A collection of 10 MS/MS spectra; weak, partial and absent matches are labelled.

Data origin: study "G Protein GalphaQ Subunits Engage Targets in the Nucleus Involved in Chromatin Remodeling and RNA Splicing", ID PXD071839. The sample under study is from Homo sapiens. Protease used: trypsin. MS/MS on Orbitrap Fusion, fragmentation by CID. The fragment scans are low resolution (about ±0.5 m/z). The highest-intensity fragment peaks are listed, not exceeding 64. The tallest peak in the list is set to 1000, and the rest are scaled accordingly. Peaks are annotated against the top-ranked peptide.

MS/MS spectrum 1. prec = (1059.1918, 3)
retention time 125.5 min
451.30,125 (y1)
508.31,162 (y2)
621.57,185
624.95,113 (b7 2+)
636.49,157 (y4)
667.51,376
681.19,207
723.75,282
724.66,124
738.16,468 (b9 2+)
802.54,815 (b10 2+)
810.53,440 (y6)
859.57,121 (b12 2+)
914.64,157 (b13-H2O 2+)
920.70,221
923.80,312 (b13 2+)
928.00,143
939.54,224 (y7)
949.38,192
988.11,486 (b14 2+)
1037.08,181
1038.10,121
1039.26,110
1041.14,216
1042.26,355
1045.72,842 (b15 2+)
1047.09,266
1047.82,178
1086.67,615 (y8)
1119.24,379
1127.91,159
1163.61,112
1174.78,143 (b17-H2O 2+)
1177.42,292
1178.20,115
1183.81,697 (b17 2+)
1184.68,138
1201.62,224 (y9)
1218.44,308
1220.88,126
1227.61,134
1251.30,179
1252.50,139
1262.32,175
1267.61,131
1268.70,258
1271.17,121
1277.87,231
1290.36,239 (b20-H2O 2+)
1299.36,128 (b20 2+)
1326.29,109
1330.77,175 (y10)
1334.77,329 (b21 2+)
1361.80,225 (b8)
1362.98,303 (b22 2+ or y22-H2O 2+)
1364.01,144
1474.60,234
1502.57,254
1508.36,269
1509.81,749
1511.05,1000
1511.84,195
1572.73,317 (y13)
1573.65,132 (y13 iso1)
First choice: [+304.2071]-EIETYH[+57.0215]NLLEGGQEDFESSGAGK[+304.2071] (possible, 55%); or [+304.2071]-EIE[+57.0215]TYHNLLEGGQEDFESSGAGK[+304.2071] (unlikely, 5%); or [+304.2071]-E[+57.0215]IETYHNLLEGGQEDFESSGAGK[+304.2071] (unlikely, 5%)
Same sequence; the site is what is uncertain.

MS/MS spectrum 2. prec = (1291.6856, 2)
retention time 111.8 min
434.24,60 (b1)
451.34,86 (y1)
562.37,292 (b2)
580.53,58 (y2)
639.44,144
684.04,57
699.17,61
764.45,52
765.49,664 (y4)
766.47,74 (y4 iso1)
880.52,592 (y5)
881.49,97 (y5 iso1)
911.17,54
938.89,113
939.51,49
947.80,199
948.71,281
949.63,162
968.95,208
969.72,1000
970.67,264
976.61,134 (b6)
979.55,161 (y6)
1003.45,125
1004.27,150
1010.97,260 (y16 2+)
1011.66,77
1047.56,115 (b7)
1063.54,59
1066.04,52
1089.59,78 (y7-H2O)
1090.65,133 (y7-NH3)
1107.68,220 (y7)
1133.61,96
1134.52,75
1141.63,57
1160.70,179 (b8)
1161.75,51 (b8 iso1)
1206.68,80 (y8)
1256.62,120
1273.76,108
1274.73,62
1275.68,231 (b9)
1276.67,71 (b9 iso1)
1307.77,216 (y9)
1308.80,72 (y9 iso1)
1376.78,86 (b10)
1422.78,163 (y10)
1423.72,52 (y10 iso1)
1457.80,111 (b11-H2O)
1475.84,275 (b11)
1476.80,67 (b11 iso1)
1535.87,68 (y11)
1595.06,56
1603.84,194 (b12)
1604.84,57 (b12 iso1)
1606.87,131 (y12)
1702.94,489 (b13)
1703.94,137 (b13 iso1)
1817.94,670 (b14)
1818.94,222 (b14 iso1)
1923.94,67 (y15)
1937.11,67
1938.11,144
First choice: [+304.2071]-EQPPGYAIDTVQVN[+0.9840]GQEK[+304.2071] (confident, 98%)

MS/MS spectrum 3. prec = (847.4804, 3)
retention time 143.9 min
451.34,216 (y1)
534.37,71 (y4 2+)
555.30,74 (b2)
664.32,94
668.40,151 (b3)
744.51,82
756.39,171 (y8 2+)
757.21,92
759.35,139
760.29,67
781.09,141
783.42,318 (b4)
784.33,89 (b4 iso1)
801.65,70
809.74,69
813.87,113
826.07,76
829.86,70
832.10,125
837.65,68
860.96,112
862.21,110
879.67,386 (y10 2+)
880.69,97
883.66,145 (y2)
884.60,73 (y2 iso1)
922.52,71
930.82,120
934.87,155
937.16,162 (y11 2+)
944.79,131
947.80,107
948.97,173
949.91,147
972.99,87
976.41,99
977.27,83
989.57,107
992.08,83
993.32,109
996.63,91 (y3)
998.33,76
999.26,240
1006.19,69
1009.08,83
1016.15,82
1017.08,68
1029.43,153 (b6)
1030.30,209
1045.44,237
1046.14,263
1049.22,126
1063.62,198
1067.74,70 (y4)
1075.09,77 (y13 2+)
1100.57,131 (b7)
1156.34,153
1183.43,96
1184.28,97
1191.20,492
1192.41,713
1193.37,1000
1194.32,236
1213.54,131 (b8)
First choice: [+304.2071]-SYLN[+0.9840]MDAIMEAIK[+304.2071]K[+304.2071] (confident, 99%)

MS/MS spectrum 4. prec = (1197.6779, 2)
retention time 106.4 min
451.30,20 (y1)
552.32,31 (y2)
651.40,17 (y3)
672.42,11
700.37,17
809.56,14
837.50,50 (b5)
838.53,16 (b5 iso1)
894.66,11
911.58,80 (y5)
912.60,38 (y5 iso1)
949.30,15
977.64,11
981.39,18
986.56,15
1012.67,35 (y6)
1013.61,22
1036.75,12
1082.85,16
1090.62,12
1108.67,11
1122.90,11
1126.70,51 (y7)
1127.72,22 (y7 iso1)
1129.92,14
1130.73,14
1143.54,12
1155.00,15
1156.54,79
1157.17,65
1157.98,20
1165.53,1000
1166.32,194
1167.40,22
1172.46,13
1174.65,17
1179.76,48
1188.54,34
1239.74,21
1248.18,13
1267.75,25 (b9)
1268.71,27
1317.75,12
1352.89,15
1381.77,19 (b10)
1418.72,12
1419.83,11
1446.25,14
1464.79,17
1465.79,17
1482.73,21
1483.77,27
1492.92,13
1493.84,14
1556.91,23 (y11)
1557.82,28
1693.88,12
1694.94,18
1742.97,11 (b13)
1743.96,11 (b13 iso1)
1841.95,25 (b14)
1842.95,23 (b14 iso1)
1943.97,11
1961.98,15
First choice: [+304.2071]-QGPLHGM[+15.9949]LINTPYVTK[+304.2071] isolated at M+1 (probable, 90%)

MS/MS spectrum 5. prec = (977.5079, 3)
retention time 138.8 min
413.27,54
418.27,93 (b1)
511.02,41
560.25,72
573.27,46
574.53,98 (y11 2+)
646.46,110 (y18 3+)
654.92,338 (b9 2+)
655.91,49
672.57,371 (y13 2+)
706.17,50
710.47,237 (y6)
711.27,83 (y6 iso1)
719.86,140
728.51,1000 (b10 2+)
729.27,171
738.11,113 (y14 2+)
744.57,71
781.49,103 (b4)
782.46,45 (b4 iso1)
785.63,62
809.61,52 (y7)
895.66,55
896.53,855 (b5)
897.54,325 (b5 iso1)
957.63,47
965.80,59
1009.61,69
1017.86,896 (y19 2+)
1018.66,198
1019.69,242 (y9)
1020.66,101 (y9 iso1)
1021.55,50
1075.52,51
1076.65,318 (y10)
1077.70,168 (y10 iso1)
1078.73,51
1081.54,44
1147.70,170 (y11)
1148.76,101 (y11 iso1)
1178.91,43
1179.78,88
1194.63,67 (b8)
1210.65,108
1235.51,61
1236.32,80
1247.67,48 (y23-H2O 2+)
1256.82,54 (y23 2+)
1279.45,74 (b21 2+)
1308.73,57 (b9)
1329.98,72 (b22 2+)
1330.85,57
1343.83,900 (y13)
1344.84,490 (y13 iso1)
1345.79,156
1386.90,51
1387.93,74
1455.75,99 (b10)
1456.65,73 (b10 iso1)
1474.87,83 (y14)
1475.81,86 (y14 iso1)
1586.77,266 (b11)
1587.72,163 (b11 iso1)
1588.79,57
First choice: [+304.2071]-IYAEDPSNNFMPVAGPLVHLSTPR isolated at M+1 (possible, 60%)

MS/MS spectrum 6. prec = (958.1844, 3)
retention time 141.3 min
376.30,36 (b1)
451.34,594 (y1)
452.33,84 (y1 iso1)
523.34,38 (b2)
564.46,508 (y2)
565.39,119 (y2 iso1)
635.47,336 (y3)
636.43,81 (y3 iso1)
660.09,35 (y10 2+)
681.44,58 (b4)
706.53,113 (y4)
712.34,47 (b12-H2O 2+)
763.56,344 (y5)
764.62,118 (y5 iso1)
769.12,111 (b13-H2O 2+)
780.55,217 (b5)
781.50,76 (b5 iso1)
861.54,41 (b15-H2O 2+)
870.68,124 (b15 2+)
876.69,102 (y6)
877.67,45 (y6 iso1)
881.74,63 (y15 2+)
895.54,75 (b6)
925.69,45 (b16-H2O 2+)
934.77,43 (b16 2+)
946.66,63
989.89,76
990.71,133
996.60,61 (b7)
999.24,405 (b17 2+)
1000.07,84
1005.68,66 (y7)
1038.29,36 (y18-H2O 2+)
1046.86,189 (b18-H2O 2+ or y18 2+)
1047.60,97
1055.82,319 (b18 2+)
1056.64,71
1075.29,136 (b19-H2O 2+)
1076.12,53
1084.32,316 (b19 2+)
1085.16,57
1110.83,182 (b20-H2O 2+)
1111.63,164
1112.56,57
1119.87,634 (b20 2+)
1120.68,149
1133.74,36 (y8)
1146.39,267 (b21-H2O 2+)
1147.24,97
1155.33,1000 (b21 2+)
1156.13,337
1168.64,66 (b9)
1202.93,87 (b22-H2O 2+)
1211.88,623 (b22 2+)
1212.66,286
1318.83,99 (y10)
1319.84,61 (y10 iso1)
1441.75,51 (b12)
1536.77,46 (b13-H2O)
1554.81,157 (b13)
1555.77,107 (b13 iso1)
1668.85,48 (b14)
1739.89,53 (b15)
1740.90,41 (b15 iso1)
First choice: [+304.2071]-AFSAVDTDGN[+0.9840]GTINAQELGAALK[+304.2071] (probable, 90%)

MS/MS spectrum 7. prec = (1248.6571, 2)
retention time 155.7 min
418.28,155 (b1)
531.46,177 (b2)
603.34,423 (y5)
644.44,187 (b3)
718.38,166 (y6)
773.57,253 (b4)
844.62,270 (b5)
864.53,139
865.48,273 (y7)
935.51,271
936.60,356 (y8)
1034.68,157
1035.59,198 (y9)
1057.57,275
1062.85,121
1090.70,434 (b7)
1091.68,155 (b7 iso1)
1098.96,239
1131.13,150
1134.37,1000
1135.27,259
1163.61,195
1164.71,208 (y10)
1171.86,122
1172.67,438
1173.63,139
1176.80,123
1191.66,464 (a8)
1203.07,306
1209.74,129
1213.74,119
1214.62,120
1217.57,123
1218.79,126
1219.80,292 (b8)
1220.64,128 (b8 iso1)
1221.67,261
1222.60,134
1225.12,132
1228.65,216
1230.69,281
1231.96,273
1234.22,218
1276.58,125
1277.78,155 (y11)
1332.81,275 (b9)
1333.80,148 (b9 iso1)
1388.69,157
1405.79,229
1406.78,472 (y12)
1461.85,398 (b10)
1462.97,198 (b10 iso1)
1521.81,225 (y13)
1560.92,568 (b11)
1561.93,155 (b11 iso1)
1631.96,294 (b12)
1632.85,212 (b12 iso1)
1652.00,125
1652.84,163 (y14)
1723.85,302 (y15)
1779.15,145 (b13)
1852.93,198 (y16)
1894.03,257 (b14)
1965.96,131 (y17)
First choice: [+304.2071]-LLLEAMDELEVAFN[+0.9840]NTNVR (confident, 98%)

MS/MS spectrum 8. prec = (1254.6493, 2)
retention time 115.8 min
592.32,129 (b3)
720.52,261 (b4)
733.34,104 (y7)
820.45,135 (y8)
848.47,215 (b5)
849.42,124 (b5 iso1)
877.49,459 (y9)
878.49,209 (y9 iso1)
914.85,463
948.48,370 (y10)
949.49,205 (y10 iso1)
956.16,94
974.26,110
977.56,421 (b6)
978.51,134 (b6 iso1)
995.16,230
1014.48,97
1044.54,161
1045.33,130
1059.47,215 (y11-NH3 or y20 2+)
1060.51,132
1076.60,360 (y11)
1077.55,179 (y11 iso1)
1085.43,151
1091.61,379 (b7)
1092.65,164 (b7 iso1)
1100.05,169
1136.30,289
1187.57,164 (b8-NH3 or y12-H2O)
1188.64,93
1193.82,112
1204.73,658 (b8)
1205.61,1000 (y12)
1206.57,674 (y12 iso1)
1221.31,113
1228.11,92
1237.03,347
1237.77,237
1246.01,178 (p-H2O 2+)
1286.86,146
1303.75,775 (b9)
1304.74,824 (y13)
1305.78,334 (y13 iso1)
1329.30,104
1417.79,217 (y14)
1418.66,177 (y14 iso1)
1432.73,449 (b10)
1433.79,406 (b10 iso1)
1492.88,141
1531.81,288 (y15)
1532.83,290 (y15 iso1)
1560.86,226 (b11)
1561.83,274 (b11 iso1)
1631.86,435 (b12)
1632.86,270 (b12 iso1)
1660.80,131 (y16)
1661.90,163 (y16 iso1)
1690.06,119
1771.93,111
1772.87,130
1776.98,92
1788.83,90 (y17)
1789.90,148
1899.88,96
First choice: [+304.2071]-SSLQQENLVEQAGSSSLVN[+0.9840]GR (likely, 70%)

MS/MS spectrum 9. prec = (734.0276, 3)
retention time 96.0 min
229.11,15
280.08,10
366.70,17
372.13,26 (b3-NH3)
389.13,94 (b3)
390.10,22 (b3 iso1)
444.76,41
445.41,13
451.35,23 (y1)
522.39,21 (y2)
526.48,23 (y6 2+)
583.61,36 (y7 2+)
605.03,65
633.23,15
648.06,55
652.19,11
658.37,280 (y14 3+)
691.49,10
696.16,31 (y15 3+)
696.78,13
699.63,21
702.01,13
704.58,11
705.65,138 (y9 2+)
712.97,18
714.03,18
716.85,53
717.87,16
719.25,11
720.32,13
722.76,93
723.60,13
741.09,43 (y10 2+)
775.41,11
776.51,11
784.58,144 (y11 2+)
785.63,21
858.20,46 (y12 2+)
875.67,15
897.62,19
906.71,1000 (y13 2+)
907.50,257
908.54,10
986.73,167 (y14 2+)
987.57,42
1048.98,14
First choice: NNC[+57.0215]PFSADENYRPLAK[+304.2071] (confident, 99%)

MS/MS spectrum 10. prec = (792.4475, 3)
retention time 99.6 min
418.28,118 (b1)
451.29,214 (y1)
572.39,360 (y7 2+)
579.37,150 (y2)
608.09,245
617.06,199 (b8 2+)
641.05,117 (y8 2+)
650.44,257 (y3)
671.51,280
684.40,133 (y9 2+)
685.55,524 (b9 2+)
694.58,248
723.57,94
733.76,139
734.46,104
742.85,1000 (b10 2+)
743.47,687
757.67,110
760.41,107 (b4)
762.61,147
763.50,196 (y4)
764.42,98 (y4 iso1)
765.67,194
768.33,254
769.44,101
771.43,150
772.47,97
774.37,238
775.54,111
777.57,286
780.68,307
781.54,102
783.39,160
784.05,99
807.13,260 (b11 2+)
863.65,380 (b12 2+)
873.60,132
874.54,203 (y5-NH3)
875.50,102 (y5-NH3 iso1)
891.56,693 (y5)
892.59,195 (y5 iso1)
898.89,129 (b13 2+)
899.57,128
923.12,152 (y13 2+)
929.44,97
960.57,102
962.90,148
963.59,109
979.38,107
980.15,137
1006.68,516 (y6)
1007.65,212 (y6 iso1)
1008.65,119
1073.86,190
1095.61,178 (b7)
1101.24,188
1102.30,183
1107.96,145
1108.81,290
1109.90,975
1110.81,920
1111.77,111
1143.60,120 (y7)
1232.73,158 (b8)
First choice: [+304.2071]-LITQTFSHHN[+0.9840]QLAQK[+304.2071] (probable, 85%); or [+304.2071]-LITQTFSHHNQ[+0.9840]LAQK[+304.2071] (unlikely, 10%)
Same sequence; the site is what is uncertain.